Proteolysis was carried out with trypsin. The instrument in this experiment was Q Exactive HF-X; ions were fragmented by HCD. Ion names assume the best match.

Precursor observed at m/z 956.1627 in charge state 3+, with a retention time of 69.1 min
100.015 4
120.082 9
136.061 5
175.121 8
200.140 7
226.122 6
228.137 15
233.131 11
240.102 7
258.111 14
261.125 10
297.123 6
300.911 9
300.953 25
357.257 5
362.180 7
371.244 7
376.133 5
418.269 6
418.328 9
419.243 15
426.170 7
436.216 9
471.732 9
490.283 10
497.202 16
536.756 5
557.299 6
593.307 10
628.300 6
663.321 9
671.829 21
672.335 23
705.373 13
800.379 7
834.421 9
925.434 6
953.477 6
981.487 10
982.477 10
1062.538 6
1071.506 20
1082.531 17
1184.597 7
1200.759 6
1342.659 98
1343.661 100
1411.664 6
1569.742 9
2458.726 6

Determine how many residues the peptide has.
The peptide is 26 residues long.

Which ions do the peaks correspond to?
175.121	y1+
419.243	y3+
490.283	y4+
705.373	y6+
834.421	y7+
981.487	y8+
1082.531	y9+
1342.659	y11+
671.829	y11++
258.111	b2+
628.300	b6+
800.379	b8+
1071.506	b11+
1184.597	b12+
663.321	y11-NH3++
240.102	b2-H2O+
297.123	b3-H2O+
426.170	b4-H2O+
497.202	b5-H2O+
925.434	b10-NH3+
200.140	int IN-CO
228.137	int IN
233.131	int PY-CO
261.125	int PY
120.082	imm. F
672.335	y11++ iso1
1343.661	y11+ iso1

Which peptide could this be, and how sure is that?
{"EQGEALTAAAEIINIPYTFESQAPFR": "99%"}